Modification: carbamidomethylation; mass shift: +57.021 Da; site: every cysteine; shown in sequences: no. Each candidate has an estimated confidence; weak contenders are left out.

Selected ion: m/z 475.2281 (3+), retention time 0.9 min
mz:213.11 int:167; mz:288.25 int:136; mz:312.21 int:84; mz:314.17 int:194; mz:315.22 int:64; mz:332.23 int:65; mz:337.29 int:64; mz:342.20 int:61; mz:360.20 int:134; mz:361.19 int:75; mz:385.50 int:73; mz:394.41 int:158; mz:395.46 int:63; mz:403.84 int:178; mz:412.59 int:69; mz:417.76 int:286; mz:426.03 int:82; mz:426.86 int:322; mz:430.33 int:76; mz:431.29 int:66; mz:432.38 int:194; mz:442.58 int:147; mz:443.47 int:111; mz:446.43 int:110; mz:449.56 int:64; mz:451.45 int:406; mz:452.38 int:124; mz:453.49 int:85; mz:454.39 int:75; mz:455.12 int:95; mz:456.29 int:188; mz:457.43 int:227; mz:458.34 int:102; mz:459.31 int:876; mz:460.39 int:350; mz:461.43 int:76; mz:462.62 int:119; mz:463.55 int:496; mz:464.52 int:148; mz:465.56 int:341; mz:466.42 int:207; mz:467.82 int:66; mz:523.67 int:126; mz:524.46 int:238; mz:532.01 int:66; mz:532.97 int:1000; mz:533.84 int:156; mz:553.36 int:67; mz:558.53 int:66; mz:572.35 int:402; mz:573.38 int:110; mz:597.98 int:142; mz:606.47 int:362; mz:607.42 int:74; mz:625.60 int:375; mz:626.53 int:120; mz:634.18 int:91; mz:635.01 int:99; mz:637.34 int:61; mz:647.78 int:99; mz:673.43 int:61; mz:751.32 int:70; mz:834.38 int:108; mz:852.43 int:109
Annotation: 213.11 -> b2, 312.21 -> y2, 332.23 -> a3, 337.29 -> y5++, 342.20 -> b3-H2O, 360.20 -> b3, 394.41 -> y6++, 426.86 -> b7++, 451.45 -> y7++, 459.31 -> y3, 460.39 -> y3 13C, 532.97 -> y8++, 572.35 -> y4, 573.38 -> y4 13C, 606.47 -> y9++, 625.60 -> b10++, 635.01 -> y10++, 637.34 -> b5, 673.43 -> y5, 751.32 -> b6, 834.38 -> b7-H2O, 852.43 -> b7
Peptide: (+26.02)-EGFYNNTIFHR (0.85) or something else (0.15)
Share of listed intensity explained: 49% | Cleavages seen: 10 of 10 | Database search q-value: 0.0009 | Stretches of unproven order: none

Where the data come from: The study profiles the proteome of Salmonella enterica serovar Typhimurium cells infected with the giant phage SPN3US. It compares them with an uninfected culture at 20 minutes post infection. Each sample's gel lane was cut into six slices that were analysed separately. The enzyme used for digestion was trypsin. Measured on LTQ Orbitrap Velos. Expect fragment mass errors of up to 0.5 m/z.